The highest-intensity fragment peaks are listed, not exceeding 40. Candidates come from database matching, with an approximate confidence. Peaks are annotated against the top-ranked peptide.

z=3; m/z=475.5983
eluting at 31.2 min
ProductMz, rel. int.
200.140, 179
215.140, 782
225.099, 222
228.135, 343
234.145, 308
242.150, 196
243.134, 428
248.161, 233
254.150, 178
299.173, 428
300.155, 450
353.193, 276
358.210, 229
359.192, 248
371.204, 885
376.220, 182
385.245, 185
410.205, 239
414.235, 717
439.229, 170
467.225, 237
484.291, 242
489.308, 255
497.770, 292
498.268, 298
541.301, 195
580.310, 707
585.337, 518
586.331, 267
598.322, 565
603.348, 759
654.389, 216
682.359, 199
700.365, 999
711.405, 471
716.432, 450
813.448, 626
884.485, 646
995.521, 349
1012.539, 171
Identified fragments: 234.145 y(2)+ +SK; 371.204 y(3)+ +H; 484.291 y(4)+ +L; 585.337 y(5)+ +T; 700.365 y(6)+ +D; 813.448 y(7)+ +L; 884.485 y(8)+ +A; 1012.539 y(9)+ +Q; 243.134 b(2)+ +IE; 300.155 b(3)+ +G; 541.301 b(5)+ +IQ; 353.193 y(3)-H2O+; 682.359 y(6)-H2O+; 995.521 y(9)-NH3+; 497.770 y(9)-H2O++; 498.268 y(9)-NH3++; 215.140 a(2)+; 225.099 int(HS); 242.150 int(IQ); 299.173 int(GIQ); 439.229 int(TLHS); 467.225 int(DTLH)
Ranking:
#1 IEGIQALDTLHSK (prob. 99%)
Chemical formula: C62H105N17O21; Calculated mass: 1423.7671 Da; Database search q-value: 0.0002; Protein: Uncharacterized protein LOC113515954 (LOC113515954, A0A6J1WUI1); Residues: 63-75; Observed mass: 1423.773 Da; Order not shown by the fragments: I1-E2, S12-K13

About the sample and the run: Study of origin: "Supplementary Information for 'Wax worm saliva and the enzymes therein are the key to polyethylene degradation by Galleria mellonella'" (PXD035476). Sample species: Galleria mellonella. The study asks whether wax worm (Galleria mellonella larva) saliva and its enzymes oxidize and depolymerize polyethylene. Saliva proteins were profiled by shotgun proteomics, and fractions from size exclusion and ion exchange chromatography were analysed to narrow down candidate oxidases. Digestion protease: trypsin. Which instrument? Q Exactive HF.